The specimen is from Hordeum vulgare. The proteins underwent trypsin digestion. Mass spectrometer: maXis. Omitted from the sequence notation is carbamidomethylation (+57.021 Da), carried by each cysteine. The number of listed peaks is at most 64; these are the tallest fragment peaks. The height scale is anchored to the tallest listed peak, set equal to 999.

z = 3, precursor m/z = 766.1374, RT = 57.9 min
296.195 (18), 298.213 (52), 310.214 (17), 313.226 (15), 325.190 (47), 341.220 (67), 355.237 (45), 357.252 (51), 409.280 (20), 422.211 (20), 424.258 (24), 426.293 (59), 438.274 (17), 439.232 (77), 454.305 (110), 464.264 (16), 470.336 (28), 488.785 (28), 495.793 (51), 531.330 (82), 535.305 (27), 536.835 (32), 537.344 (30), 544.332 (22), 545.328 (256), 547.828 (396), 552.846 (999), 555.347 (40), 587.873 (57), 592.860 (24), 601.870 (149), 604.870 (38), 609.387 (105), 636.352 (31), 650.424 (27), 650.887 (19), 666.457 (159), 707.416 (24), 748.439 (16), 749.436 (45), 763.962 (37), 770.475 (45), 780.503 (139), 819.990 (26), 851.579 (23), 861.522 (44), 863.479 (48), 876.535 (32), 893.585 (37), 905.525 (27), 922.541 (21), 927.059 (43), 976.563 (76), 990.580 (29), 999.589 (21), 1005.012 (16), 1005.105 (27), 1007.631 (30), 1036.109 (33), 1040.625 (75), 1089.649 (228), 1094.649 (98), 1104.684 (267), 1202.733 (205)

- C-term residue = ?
  The residue is lysine (K).

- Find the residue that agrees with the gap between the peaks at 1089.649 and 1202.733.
  Difference 113.084, in line with leucine or isoleucine (L/I) (residue mass 113.084).

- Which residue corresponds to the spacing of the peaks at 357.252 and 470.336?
  Difference 113.084, in line with leucine or isoleucine (L/I) (residue mass 113.084).

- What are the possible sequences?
  LLAGVTIAHGGVIPNINSVLLPK (confidence 0.99)

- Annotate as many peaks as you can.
  b3 = 298.213, int(VIP) = 310.214, int(IPN) = 325.190, int(LAGV) = 341.220, b4 = 355.237, y3 = 357.252, int(VIPN) = 424.258, int(IPNI) = 438.274, int(PNIN) = 439.232, b5 = 454.305, y4 = 470.336, b11 2+ = 495.793, b6-H2O = 537.344, b12 2+ = 545.328, b13-H2O 2+ = 592.860, b13 2+ = 601.870, b7-H2O = 650.424, b15 2+ = 707.416, b16 2+ = 763.962, y7 = 770.475, b9 = 876.535, b19-NH3 2+ = 905.525, b11 = 990.580, b12 = 1089.649, b13 = 1202.733

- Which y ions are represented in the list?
  y3, y4 and y7.

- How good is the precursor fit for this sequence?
  Error in ppm: +9.8 (calculated m/z 766.1299).

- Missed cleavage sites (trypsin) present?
  Count: 0.

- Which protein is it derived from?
  Histone H2A (A0A8I6XXM9), residues 94 to 116; the same sequence is also encoded elsewhere (other genes: 15).